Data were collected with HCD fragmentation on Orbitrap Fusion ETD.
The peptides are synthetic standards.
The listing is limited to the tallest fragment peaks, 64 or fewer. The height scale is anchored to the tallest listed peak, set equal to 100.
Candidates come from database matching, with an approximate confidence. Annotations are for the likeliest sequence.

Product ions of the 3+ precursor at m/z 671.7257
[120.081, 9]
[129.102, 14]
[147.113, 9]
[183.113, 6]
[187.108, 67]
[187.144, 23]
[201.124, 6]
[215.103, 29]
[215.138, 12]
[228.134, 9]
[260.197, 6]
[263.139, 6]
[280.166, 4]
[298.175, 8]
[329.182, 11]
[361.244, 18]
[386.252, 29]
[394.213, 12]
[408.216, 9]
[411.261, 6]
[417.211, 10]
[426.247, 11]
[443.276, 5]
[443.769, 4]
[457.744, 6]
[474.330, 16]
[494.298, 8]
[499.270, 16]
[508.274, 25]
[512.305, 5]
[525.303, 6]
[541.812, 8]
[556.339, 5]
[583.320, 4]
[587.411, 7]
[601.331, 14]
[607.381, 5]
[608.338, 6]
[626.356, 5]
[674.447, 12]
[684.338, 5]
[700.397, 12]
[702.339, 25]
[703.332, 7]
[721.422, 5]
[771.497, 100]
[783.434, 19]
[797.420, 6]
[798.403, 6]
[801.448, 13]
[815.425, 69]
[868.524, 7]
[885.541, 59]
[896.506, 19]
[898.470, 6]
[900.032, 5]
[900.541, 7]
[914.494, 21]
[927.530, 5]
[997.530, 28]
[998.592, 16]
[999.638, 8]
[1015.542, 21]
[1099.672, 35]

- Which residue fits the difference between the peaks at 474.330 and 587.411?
  The separation is 113.081, consistent with leucine or isoleucine (L/I) at residue mass 113.084.

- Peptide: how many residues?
  19 residues in total.

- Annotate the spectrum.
  y_1-H2O = 129.10, y_1 = 147.11, VT-H2O internal = 183.11, a_2 = 187.11, TI-CO internal = 187.14, VT internal = 201.12, b_2 = 215.10, TI internal = 215.14, NL internal = 228.13, y_2 = 260.20, PSI-H2O internal = 280.17, PSI internal = 298.18, TNL internal = 329.18, y_3 = 361.24, y_7++ = 386.25, b_8++ = 408.22, PSII internal = 411.26, y_8++ = 443.28, y_8++ 13C = 443.77, y_4 = 474.33, b_10-H2O++ = 499.27, b_10++ = 508.27, PSIIT internal = 512.31, y_5 = 587.41, y_6 = 674.45, b_7-H2O = 684.34, b_7 = 702.34, b_7 13C = 703.33, y_7 = 771.50, b_8-H2O = 797.42, b_8-NH3 = 798.40, b_8 = 815.43, y_8 = 885.54, y_17++ = 900.03, y_17++ 13C = 900.54, b_9 = 914.49, b_10-H2O = 997.53, b_10 = 1015.54, y_10 = 1099.67

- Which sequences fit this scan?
  DVGSKTNLVTINPSIITLK - 99%